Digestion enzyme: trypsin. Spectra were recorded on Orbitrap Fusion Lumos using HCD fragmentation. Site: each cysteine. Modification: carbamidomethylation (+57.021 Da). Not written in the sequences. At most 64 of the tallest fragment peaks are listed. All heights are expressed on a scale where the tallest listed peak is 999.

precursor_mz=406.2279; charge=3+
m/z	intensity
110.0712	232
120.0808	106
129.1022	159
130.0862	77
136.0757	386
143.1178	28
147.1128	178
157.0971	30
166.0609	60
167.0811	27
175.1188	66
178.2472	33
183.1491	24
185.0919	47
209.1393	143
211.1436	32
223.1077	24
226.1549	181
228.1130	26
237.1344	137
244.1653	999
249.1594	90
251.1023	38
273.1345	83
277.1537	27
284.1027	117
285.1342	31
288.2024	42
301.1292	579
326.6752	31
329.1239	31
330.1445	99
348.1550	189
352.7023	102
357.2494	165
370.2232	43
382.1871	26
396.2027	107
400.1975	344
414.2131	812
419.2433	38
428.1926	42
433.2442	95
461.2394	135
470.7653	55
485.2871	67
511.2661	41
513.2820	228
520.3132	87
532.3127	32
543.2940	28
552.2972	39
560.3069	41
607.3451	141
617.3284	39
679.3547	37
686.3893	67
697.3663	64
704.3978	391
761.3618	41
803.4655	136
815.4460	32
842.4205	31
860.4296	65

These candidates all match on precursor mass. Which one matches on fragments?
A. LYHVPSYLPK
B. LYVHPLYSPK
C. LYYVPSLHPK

A, peptide LYHVPSYLPK. Compare the matched b and y ions: 15 for A, 9 for B and 5 for C.

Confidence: 99%
Matched peaks:
110.07  Imm-H
129.10  y(1)-H2O
130.09  y(1)-NH3
136.08  Imm-Y
147.11  y(1)
157.10  internal PS-CO
167.08  internal PS-H2O
183.15  internal LP-CO
185.09  internal PS
209.14  internal HV-CO
211.14  internal LP
223.11  internal SY-CO
226.15  y(2)-H2O
237.13  internal HV
244.17  y(2)
249.16  a(2)
251.10  internal SY
273.13  internal YH-CO
277.15  b(2)
301.13  internal YH
330.14  internal PSY-H2O
348.16  internal PSY
352.70  y(6)^2+
357.25  y(3)
396.20  b(3)-H2O
400.20  internal YHV
414.21  b(3)
461.24  internal PSYL
470.77  y(8)^2+
485.29  a(4)
513.28  b(4)
520.31  y(4)
543.29  y(9)-H2O^2+
552.30  y(9)^2+
607.35  y(5)
679.35  b(6)-H2O
686.39  y(6)-H2O
697.37  b(6)
704.40  y(6)
803.47  y(7)
842.42  b(7)-H2O
860.43  b(7)